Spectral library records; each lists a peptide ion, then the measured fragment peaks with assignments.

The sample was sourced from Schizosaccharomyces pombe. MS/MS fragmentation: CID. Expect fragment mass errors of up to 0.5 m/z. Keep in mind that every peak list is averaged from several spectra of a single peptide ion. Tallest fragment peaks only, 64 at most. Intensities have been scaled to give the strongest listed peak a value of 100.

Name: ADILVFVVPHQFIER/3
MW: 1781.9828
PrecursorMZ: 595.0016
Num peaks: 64
300.20 4 b3
355.10 2
356.10 2
357.20 4
367.30 2
385.30 2
395.30 2 b4-H2O
413.20 8 b4
414.30 1 b4 isotope
415.30 8
454.90 2
463.90 31 y7++
464.90 3
484.40 3
494.30 3 b5-H2O
495.30 1 b5-H2O isotope
512.30 21 b5
513.50 71 y8++
514.40 2
528.00 1
533.20 8 y13+++
536.10 2
537.50 1
551.30 2
558.50 2
559.30 3
560.20 3
563.00 22 y9++
563.90 2
565.00 2
572.80 2
573.50 3
575.00 2
577.30 9
582.70 4
583.90 4
585.50 6
586.10 7
636.50 100 y10++
637.50 4
659.40 6 b6
660.40 2 b6 isotope
677.50 1
683.40 1
686.10 70 y11++
687.00 3
692.50 1
701.60 2
721.50 2
730.30 2
731.50 1
740.50 2
742.60 35 y12++
743.50 3
758.40 23 b7
759.40 7 b7 isotope
769.40 2
785.40 4
799.20 11 y13++
800.00 2
857.40 10 b8
858.40 3 b8 isotope
926.50 4 y7
927.50 2 y7 isotope
P(correct): 99%

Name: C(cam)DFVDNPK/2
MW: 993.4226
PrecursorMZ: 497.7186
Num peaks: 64
185.10 7
230.10 7
244.10 11 y2
258.20 5
269.30 3
276.10 30 b2
333.10 5
335.10 4
341.30 8
353.00 5
358.20 35 y3
359.30 5 y3 isotope
360.30 5
364.40 3
365.20 3
382.60 6
395.00 5 a3
397.90 3
414.50 3
419.20 3
421.20 4
423.10 54 b3
424.10 11 b3 isotope
425.30 4
435.30 4
441.70 3
444.20 5
446.20 100
447.00 3
453.40 4
457.30 3
458.60 5
460.10 3
462.40 10
466.00 5
468.30 7
469.20 4
470.10 4
471.10 9
471.90 7
473.10 62 y4
474.40 11
489.40 24
536.20 3
572.30 57 y5
573.30 19 y5 isotope
619.10 8 b5-H2O
620.30 7
624.80 3
625.40 4
632.30 3
637.10 18 b5
638.30 10
640.70 3
641.40 3
712.50 3
719.30 78 y6
720.40 32 y6 isotope
734.40 6
735.30 3
743.10 5
752.00 4
834.40 5 y7
842.50 3
P(correct): 99%

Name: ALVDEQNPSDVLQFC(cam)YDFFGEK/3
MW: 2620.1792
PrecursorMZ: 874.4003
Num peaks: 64
480.30 24 y4
548.50 9
584.80 12 b11++
606.80 35 y9++
627.40 22 y5
641.70 27 b12++
656.40 20 b6
662.10 17
705.40 27 b13++
727.30 20 y11++
735.50 13
742.50 30 y6
752.90 30
754.40 9
759.20 18
770.40 36 b7
779.20 53 b14++
787.40 27
803.10 43
817.30 12
835.10 12
839.90 14
843.50 24
847.70 22
851.50 18
853.10 31
856.50 40
859.20 32 b15++
859.90 15
862.90 29
865.00 21
895.30 11
905.20 51
926.60 100 y15++
983.60 21 y16++
989.00 13 b17-H2O++
998.10 10 b17++
1038.80 11
1047.70 12 y17++
1061.50 14
1065.50 51 y8
1066.60 20 y8 isotope
1069.10 16
1071.40 41 b18++
1111.90 9 y18++
1136.40 21
1145.10 26 b19++
1145.90 12
1151.40 10
1168.60 33 b11
1169.60 28
1174.10 10
1194.50 12 y9-H2O
1212.40 56 y9
1213.40 10 y9 isotope
1237.90 47 b21++
1264.50 10
1281.70 24 b12
1282.60 16 b12 isotope
1323.40 10
1340.50 23 y10
1389.10 9
1409.60 40 b13
1556.70 16 b14
P(correct): 99%

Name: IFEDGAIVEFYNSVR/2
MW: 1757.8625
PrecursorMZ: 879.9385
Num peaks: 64
361.30 7 y3
458.30 5
468.20 6
475.30 17 y4
505.20 6 b4
615.30 5 b6-H2O
621.30 4 y5-NH3
633.30 12 b6
638.40 24 y5
639.40 6 y5 isotope
671.40 4
701.30 5
718.50 6
728.40 9 b7-H2O
732.40 6
746.40 26 b7
747.40 7 b7 isotope
749.80 8 y13++
768.50 5
785.40 40 y6
786.40 10 y6 isotope
817.30 7
827.40 11 b8-H2O
835.20 6
839.30 5
844.30 11
845.40 32 b8
846.40 11 b8 isotope
853.90 11
857.50 7
858.40 8
861.20 15
862.30 19
870.90 10 p-H2O++
897.50 5 y7-NH3
914.50 74 y7
915.50 18 y7 isotope
956.50 6 b9-H2O
974.50 16 b9
975.50 6 b9 isotope
995.40 5
996.50 7 y8-NH3
1013.50 100 y8
1014.50 28 y8 isotope
1103.20 5
1109.10 5
1121.60 14 b10
1122.50 6 b10 isotope
1126.60 41 y9
1127.60 16 y9 isotope
1197.70 7 y10
1198.70 5 y10 isotope
1254.70 12 y11
1255.60 5 y11 isotope
1284.50 14 b11
1285.60 7 b11 isotope
1369.60 10 y12
1370.70 6
1398.60 8 b12
1486.30 4
1498.80 6 y13
1567.70 5 b14-NH3
1584.70 6 b14
1585.80 4 b14 isotope
P(correct): 99%

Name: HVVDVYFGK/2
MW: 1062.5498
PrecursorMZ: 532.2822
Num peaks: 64
163.90 4
169.10 2
209.00 14 a2
210.20 2
237.20 28 b2
244.10 3
272.20 5
318.30 7 b3-H2O
326.20 2
333.30 2 y3-H2O
334.30 3 y3-NH3
351.30 7 y3
362.20 3
406.00 2
407.80 7
416.20 4
417.30 3
425.40 3
434.00 3
437.30 2
450.30 3
451.30 11 b4
452.40 4 b4 isotope
455.60 3
458.70 4
474.60 14
479.90 2
491.90 4
495.00 9
496.30 6
502.10 3
505.70 4
513.80 16
514.60 3
549.90 2
553.60 3
564.20 10
571.40 3
613.50 28 y5
614.10 7
639.20 3
650.60 3
658.20 3
677.40 2
686.20 3
688.30 4
702.50 5
711.40 5 y6-NH3
713.30 11 b6
714.40 3 b6 isotope
728.40 10 y6
729.50 4 y6 isotope
739.50 3
762.20 3
766.20 2
772.90 3
787.30 4
827.40 100 y7
828.50 23 y7 isotope
845.30 2
860.40 6 b7
917.80 5
926.70 22 y8
927.50 9
P(correct): 99%

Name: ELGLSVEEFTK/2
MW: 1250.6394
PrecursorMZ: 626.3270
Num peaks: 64
243.20 5 b2
367.20 13
395.20 20 y3 or b4-H2O
396.30 4
464.30 5
482.40 12
496.30 7
505.40 6 y9++
523.70 5
524.40 10 y4
530.50 5
538.00 4
545.20 6
563.40 13
564.30 5
572.50 4
573.50 5
581.40 10 b6-H2O
589.30 13
590.30 8
590.90 13
592.30 5
593.50 6
598.50 5
599.50 13 b6
600.40 5 b6 isotope
619.80 5
653.40 38 y5
654.40 8 y5 isotope
674.40 5
685.70 5
687.50 5
696.50 5
705.00 10
710.50 8
722.30 4
741.60 5
746.70 5
747.20 8
748.60 5
750.40 5
752.40 30 y6
753.60 9 y6 isotope
760.40 22
761.70 10
767.40 5
769.40 11
775.40 8
778.30 6
779.80 5
794.60 4
808.10 6
816.30 4
817.20 13
821.30 5
826.20 10
839.40 100 y7
840.50 22 y7 isotope
854.60 5
952.60 6 y8
1004.60 4 b9
1009.50 21 y9
1010.50 6 y9 isotope
1087.30 6
P(correct): 99%